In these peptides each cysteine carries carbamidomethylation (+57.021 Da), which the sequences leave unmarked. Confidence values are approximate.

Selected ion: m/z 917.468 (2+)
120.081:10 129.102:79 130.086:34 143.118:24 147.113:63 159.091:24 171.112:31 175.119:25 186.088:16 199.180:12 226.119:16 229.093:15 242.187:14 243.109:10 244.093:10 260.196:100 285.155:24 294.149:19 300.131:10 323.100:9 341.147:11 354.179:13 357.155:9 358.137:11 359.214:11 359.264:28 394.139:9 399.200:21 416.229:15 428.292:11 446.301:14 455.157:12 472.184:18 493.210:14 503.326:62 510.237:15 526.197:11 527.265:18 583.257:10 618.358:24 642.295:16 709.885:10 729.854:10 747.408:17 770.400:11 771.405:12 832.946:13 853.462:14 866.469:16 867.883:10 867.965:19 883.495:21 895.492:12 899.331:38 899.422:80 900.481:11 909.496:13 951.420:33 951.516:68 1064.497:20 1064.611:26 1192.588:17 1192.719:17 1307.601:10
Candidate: VANNQDKLGFEDGSVLK, probability 0.99
Modifications: none
Bonds covered: 10 of 16
Protein match: Ubiquitin carboxyl-terminal hydrolase isozyme L1 (UCHL1, P09936)
Protein positions: 99-115
Protein's organism: Homo sapiens
Order not shown by the fragments: V1-A2, K7-D12
Fragment annotation:
* 120.081 = imm F
* 129.102 = y1-18
* 130.086 = y1-17
* 143.118 = a2
* 147.113 = y1
* 171.112 = b2
* 242.187 = y2-18
* 260.196 = y2
* 285.155 = b3
* 300.131 = internal ANN
* 357.155 = internal NNQ
* 358.137 = internal NQD
* 359.264 = y3
* 399.200 = b4
* 428.292 = y4-18
* 446.301 = y4
* 503.326 = y5
* 510.237 = b5-17
* 527.265 = b5
* 642.295 = b6

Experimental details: Sample source (organism): Homo sapiens. Recorded for this sample: clinical group: histologically normal; time: adult; material: frontal cortex; extract: basic reversed-phase peptide fractionation; method: basic reversed-phase fractionation, LTQ Orbitrap Elite; fraction: 22. Fragmentation technique: HCD.